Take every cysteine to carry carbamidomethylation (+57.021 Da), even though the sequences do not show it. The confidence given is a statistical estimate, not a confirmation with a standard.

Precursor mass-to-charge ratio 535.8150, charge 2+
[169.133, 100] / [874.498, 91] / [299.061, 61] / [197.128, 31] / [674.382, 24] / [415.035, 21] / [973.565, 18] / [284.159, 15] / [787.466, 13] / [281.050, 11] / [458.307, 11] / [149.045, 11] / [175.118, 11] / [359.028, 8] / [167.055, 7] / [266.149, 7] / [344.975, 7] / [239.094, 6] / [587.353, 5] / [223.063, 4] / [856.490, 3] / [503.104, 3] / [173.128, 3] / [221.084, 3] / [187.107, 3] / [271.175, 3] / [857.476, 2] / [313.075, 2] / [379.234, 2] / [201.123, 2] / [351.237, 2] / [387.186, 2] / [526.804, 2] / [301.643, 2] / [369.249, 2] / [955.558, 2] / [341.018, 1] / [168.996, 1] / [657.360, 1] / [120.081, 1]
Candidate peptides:
#1 PVSLSEGLLR - 0.99
Modified residues: none | Calculated mass: 1069.6132 Da | Bond coverage: 7 of 9 | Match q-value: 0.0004 | Source protein: Mucin-2 (Fcgbpl1, E9PVG8) | Position in protein: 144-153 | Residues whose order the peaks leave open: G7-L9
Identified fragments: [(169.133, "a2"), (173.128, "int(SL-CO)"), (175.118, "y1"), (187.107, "int(VS)"), (197.128, "b2"), (201.123, "int(SL)"), (266.149, "b3-H2O"), (271.175, "y2-NH3"), (284.159, "b3"), (379.234, "b4-H2O"), (387.186, "int(LSEG)"), (458.307, "y4"), (526.804, "precursor-H2O++"), (587.353, "y5"), (657.360, "y6-NH3"), (674.382, "y6"), (787.466, "y7"), (856.490, "y8-H2O"), (857.476, "y8-NH3"), (874.498, "y8"), (955.558, "y9-H2O"), (973.565, "y9")]

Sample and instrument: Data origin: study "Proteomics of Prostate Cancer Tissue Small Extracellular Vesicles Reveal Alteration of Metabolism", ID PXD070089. The sample was taken from Mus musculus. The proteins underwent trypsin digestion. Instrument: Q Exactive HF; fragmentation: HCD.